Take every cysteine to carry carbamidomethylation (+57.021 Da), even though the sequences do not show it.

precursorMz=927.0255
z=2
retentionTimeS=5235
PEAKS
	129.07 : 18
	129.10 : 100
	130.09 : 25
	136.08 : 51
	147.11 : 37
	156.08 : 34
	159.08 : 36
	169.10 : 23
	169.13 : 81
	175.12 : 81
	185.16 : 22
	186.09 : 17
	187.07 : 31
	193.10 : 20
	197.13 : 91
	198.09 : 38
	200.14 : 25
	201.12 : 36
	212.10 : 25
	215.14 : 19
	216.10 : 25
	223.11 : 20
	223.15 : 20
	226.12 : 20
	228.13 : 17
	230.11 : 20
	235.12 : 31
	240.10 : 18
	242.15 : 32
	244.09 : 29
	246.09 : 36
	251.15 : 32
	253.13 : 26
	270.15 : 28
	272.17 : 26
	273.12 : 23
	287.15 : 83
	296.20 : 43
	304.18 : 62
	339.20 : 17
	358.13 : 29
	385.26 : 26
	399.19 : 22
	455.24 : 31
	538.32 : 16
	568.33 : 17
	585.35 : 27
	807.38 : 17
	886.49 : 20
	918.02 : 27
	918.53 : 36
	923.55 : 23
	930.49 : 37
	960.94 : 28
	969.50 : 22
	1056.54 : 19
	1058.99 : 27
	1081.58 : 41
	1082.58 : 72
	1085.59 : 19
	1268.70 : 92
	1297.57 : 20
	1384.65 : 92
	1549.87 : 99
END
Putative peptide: FRPALPQLPVASASAATR
Conf.: 60%
Alternative assignments: none found
Measured neutral mass: 1852.036 Da
What each peak is: y1 at 175.12, internal ASA-18 at 212.10, internal ASA at 230.11, b2-17 at 287.15, b2 at 304.18, internal LPQ at 339.20, b4-17 at 455.24, b5-17 at 568.33, b5 at 585.35, precursor-18(2+) at 918.02, b8 at 923.55, y10 at 930.49, y13 at 1268.70, y16 at 1549.87

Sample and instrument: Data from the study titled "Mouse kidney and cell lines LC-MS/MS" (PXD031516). Sample species: Mus musculus. Sample conditions: genotype: wild type. The proteins underwent trypsin digestion. Precursors were fragmented using HCD.